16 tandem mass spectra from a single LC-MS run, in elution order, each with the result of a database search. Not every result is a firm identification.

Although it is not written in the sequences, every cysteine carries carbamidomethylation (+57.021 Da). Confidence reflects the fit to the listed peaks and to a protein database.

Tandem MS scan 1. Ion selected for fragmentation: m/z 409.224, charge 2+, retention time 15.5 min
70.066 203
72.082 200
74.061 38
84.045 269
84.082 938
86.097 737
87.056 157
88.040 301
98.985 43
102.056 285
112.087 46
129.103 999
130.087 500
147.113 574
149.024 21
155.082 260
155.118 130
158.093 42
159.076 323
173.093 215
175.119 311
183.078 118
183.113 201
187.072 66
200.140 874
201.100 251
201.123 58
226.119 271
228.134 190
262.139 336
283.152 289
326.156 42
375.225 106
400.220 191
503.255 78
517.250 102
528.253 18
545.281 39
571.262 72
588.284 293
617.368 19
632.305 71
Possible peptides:
- EANKLDK [75%]
- something unlisted [25%]
Observed mass: 816.433 Da
Annotated peaks:
84.045  Imm-E-H2O
84.082  Imm-K-NH3
86.097  Imm-L/I
87.056  Imm-N
88.040  Imm-D
102.056  a1
129.103  y1-H2O
130.087  y1-NH3
147.113  y1
173.093  a2
183.078  b2-H2O
262.139  y2
375.225  y3
400.220  precursor-H2O^2
617.368  y5

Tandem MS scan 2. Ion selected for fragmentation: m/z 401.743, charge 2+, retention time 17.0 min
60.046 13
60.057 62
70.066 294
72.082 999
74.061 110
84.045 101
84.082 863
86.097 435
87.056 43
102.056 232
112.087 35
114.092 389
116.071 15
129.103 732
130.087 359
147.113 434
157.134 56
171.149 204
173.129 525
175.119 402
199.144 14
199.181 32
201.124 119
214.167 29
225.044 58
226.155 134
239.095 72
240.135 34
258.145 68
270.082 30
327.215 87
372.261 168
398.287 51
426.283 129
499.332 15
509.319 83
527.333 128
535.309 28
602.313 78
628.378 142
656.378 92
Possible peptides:
- RAVVTEK [25%]
- ISGRIEK [20%]
- something unlisted [55%]
Observed mass: 801.471 Da
Annotated peaks (best match):
72.082  Imm-V
74.061  Imm-T
84.045  Imm-E-H2O
84.082  Imm-K-NH3
102.056  Imm-E
112.087  Imm-R-NH3
129.103  y1-H2O
130.087  y1-NH3
147.113  y1
258.145  y2-H2O
327.215  b3
398.287  a4
426.283  b4
509.319  b5-H2O
527.333  b5
628.378  a6
656.378  b6

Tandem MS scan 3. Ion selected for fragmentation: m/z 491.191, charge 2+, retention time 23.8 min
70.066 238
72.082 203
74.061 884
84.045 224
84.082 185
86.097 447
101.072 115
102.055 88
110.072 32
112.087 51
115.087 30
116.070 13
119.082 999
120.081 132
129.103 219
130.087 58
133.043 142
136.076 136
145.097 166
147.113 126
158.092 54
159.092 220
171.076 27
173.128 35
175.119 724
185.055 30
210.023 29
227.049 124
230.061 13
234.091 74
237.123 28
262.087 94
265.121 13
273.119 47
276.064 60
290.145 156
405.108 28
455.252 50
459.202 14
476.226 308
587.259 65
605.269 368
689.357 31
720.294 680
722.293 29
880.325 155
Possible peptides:
- TCDEWDR [99%]
Observed mass: 980.367 Da
Annotated peaks:
74.061  a1
84.045  Imm-E-H2O
102.055  Imm-E
112.087  Imm-R-NH3
133.043  Imm-C(cam)
158.092  y1-NH3
159.092  Imm-W
175.119  y1
234.091  a2
262.087  b2
273.119  y2-NH3
276.064  int(CD)
290.145  y2
405.108  int(CDE)
459.202  y3-NH3
476.226  y3
587.259  y4-H2O
605.269  y4
720.294  y5
880.325  y6

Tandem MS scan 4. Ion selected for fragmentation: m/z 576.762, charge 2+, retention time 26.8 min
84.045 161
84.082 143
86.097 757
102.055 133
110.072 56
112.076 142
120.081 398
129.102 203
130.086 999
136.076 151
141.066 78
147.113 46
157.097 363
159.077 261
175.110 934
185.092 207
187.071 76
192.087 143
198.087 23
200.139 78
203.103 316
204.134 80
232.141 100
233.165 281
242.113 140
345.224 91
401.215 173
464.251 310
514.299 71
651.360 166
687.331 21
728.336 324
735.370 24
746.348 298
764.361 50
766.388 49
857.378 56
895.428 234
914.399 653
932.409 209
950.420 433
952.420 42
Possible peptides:
- THTYTDTEGK [50%]
- something unlisted [50%]
Observed mass: 1151.509 Da
Annotated peaks:
84.045  Imm-E-H2O
84.082  Imm-K-NH3
102.055  Imm-E
110.072  Imm-H
129.102  y1-H2O
130.086  y1-NH3
136.076  Imm-Y
147.113  y1
204.134  y2
914.399  y8

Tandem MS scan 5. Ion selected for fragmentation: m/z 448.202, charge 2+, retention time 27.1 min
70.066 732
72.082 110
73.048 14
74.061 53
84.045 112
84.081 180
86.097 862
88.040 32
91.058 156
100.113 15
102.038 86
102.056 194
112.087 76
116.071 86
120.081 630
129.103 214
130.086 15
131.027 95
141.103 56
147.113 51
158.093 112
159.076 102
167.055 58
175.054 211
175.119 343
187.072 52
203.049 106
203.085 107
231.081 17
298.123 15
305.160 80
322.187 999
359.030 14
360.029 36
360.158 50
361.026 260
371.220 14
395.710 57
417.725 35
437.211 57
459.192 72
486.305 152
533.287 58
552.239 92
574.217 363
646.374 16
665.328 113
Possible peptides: none found
Observed mass: 894.389 Da

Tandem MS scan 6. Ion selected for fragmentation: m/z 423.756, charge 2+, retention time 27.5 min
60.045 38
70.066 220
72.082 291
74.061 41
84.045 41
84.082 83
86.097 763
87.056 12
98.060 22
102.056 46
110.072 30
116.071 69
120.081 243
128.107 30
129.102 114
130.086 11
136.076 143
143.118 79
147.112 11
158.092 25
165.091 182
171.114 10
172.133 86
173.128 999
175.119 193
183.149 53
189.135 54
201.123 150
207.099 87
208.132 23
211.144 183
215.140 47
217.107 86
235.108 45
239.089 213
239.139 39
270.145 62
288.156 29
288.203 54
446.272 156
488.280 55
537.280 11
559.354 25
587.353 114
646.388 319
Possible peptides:
- TVSSAILR [50%]
- something unlisted [50%]
Observed mass: 845.497 Da
Annotated peaks:
60.045  Imm-S
72.082  Imm-V
74.061  a1
86.097  Imm-L/I
158.092  y1-NH3
173.128  a2
175.119  y1
201.123  b2
270.145  b3-H2O
288.156  b3
288.203  y2
559.354  y5
646.388  y6

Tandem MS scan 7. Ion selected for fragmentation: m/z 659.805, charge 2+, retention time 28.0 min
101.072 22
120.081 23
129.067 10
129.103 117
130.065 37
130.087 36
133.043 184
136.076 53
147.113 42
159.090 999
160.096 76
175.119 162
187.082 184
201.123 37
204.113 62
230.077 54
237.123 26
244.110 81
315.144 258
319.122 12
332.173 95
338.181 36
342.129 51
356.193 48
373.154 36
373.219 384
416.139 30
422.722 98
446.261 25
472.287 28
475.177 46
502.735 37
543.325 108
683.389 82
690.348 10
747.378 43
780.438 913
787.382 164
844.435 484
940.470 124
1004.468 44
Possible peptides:
- AGWCPGM[Oxidation]AVPTR [99%]
Observed mass: 1317.595 Da
Annotated peaks:
101.072  a2
129.067  b2
133.043  Imm-C(cam)
159.090  Imm-W
160.096  Imm-W iso1
175.119  y1
244.110  int(GW)
315.144  b3
356.193  y3-NH3
373.154  int(PGM[Oxidation]A)
373.219  y3
422.722  y8^2
472.287  y4
475.177  b4
502.735  y9^2
543.325  y5
747.378  y7
780.438  y8-CH4SO
844.435  y8
940.470  y9-CH4SO
1004.468  y9

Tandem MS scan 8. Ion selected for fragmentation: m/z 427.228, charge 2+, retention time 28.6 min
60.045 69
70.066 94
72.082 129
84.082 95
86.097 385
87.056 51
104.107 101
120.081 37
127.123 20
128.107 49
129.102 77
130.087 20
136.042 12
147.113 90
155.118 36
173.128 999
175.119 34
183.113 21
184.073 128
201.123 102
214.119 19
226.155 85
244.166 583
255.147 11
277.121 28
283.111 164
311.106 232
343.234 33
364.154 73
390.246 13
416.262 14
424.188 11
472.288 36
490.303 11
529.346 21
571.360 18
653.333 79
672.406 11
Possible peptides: no peptide assigned
Observed mass: 852.441 Da

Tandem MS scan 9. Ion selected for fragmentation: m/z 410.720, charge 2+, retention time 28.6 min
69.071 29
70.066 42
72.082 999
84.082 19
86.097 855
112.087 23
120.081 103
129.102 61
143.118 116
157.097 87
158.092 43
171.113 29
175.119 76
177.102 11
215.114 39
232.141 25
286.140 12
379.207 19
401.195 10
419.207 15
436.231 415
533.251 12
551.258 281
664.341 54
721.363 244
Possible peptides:
- VGFAANNK [45%]
- something unlisted [55%]
Observed mass: 819.425 Da
Annotated peaks:
72.082  Imm-V
84.082  Imm-K-NH3
120.081  Imm-F
129.102  a2
157.097  b2
664.341  y6
721.363  y7

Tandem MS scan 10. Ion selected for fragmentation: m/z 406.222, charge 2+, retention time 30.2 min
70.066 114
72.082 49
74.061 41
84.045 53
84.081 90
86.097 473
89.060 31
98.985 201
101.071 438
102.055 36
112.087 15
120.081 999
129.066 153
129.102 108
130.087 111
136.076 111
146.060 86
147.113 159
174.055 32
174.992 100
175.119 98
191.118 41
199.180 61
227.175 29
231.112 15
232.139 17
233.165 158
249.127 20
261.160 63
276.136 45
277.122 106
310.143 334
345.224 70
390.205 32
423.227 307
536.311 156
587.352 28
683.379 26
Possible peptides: no confident match
Observed mass: 810.429 Da

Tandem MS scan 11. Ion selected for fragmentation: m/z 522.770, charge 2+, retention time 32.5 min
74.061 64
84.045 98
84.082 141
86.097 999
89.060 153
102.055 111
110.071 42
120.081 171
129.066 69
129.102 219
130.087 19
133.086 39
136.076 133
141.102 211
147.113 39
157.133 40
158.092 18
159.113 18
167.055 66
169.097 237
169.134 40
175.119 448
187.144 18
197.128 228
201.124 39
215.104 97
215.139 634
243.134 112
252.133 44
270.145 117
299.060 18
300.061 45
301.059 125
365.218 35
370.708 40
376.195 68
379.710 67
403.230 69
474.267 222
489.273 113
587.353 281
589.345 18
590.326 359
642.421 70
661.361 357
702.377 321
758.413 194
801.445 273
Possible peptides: unidentified
Observed mass: 1043.525 Da
Some peaks fit a peptide that may have been co-isolated: EIVDLALDR/2 at m/z 522.29, with y1 175.119, b2 243.134, y3 403.230, y4 474.267, y5 587.353, y6 702.377, y7 801.445

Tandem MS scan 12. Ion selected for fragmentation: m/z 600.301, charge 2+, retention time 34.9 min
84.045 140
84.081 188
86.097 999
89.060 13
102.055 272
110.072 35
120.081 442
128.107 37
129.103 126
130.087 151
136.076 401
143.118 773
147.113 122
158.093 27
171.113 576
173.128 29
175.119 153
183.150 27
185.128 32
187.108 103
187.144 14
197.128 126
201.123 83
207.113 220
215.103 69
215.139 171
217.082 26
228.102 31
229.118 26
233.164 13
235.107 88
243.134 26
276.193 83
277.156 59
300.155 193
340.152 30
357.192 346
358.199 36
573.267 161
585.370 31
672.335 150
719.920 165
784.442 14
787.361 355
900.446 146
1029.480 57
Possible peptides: none found
Observed mass: 1198.587 Da

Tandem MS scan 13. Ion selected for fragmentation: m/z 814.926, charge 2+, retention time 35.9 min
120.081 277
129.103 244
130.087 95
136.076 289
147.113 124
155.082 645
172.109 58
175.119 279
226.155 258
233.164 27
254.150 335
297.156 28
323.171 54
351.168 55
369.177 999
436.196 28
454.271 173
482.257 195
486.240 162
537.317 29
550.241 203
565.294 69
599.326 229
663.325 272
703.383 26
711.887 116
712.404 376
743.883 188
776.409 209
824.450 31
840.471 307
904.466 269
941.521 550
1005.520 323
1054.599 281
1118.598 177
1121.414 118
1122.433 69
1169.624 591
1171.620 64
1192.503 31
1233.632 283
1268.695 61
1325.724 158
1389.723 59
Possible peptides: not identified
Observed mass: 1627.837 Da

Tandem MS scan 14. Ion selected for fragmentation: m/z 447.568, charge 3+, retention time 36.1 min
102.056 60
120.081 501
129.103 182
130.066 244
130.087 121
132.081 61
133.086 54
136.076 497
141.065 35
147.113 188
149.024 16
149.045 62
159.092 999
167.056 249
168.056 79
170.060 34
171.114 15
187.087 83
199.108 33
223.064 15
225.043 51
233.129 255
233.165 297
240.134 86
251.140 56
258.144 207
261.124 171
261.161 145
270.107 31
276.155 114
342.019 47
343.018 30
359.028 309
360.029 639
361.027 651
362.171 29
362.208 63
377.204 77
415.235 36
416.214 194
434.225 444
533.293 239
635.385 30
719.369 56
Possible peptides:
- FITPYWVGTEK [99%]
Observed mass: 1339.682 Da
Annotated peaks:
102.056  Imm-E
120.081  Imm-F
129.103  y1-H2O
130.087  y1-NH3
136.076  Imm-Y
147.113  y1
159.092  Imm-W
171.114  int(TP-CO)
199.108  int(TP)
233.129  int(PY-CO)
233.165  a2
258.144  y2-H2O
261.124  int(PY)
261.161  b2
276.155  y2
362.171  int(TPY)
362.208  b3
377.204  y3
416.214  y4-H2O
434.225  y4
533.293  y5
719.369  y6

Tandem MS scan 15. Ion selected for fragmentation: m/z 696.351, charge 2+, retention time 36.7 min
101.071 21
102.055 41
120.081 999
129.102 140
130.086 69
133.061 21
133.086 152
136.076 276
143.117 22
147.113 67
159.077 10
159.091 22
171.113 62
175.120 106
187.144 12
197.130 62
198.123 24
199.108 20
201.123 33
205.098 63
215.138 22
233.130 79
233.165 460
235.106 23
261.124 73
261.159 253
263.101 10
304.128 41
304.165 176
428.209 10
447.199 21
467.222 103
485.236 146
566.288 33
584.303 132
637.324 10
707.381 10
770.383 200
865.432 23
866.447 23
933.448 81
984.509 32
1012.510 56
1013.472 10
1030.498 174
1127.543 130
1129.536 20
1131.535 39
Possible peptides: unknown
Observed mass: 1390.687 Da

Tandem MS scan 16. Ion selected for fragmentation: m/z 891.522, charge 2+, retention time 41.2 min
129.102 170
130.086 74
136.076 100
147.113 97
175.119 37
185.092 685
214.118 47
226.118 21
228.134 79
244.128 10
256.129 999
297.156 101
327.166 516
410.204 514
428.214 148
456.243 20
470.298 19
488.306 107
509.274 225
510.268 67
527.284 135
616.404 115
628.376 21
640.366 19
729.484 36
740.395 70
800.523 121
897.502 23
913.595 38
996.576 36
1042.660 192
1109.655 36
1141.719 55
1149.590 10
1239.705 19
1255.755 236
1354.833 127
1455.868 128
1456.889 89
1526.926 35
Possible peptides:
- LDAQVGDLLQLLKDLK [85%]
- something unlisted [15%]
Observed mass: 1781.029 Da
Annotated peaks:
129.102  y1-H2O
130.086  y1-NH3
147.113  y1
410.204  b4-H2O
428.214  b4
470.298  int(LLKD)
509.274  b5-H2O
527.284  b5
616.404  y5
628.376  y11^2
729.484  y6
1255.755  y11
1354.833  y12

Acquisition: The proteins were cleaved with trypsin. Acquisition was done on Q Exactive.